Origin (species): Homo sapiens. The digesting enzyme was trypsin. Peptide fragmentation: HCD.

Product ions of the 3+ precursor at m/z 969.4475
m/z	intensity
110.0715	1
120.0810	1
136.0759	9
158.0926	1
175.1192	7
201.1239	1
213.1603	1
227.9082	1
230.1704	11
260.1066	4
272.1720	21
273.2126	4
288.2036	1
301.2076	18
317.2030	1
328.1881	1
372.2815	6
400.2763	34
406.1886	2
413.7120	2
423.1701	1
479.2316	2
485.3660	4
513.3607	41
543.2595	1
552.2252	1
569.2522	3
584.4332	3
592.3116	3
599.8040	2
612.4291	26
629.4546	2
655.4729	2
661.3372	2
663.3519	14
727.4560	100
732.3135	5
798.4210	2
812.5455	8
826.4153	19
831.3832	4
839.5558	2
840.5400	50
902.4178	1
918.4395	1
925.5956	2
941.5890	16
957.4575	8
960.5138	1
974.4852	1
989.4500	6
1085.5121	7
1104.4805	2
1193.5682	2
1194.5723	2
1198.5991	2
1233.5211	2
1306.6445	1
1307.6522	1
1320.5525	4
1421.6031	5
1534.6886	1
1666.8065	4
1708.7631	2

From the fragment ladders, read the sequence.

The uncharged mass of the precursor at m/z 969.4475 (3+) is 2905.321 Da.

Series: y; read from: C-terminus; start: water plus a proton (19.018):
y1 175.1192: +156.1014 = R
y3 406.1886: +231.0694 = a gap, perhaps A + C(+57.02)
y4 569.2522: +163.0636 = Y
y5 732.3135: +163.0613 = Y
y6 831.3832: +99.0697 = V
y7 902.4178: +71.0346 = A
y8 989.4500: +87.0322 = S
y9 1104.4805: +115.0305 = D
y10 1233.5211: +129.0406 = E
y11 1320.5525: +87.0314 = S
y12 1421.6031: +101.0506 = T
y13 1534.6886: +113.0855 = L/I
y15 1708.7631: +174.0745 = a gap consistent with S + S
From the last y ion up to MH+: 1197.56 = a gap, not read here

b ions: N-terminus first, starting mass one proton (1.007):
b1 317.2030: +316.1957 = S with the terminal +229.16
b 592.3116: +275.1086 = a gap, perhaps F + Q, or M(+15.99) + Q
b 663.3519: +71.0403 = A
b 826.4153: +163.0634 = Y
b 957.4575: +131.0422 = M
b 1085.5121: +128.0546 = Q
b 1198.5991: +113.0870 = L/I

Together the steps give [TMT6plex]-S[gap 275.1086]AYMQL[gap 174.0745]LTSEDSAVYY[gap 231.0694]R, with each open stretch written as its mass. Leu and Ile weigh the same, so both are written L.

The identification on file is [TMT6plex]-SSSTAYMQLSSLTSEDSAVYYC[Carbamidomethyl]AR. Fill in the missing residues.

SST weighs 275.112, for the gap of 275.1086.
SS weighs 174.064, for the gap of 174.0745.
C[Carbamidomethyl]A weighs 231.068, for the gap of 231.0694.
Total: 2905.331 Da calculated, 2905.321 Da from the precursor.

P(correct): 99%
Peak assignments: 175.1192 [y1], 406.1886 [y3], 569.2522 [y4], 732.3135 [y5], 831.3832 [y6], 902.4178 [y7], 989.4500 [y8], 1104.4805 [y9], 1233.5211 [y10], 1320.5525 [y11], 1421.6031 [y12], 1534.6886 [y13], 1708.7631 [y15], 317.2030 [b1], 592.3116 [b4], 663.3519 [b5], 826.4153 [b6], 957.4575 [b7], 1085.5121 [b8], 1198.5991 [b9], 158.0926 [y1-NH3], 552.2252 [y4-NH3], 798.4210 [a6], 423.1701 [int. YMQ], 136.0759 [imm. Y], 230.1704 [cleaved tag]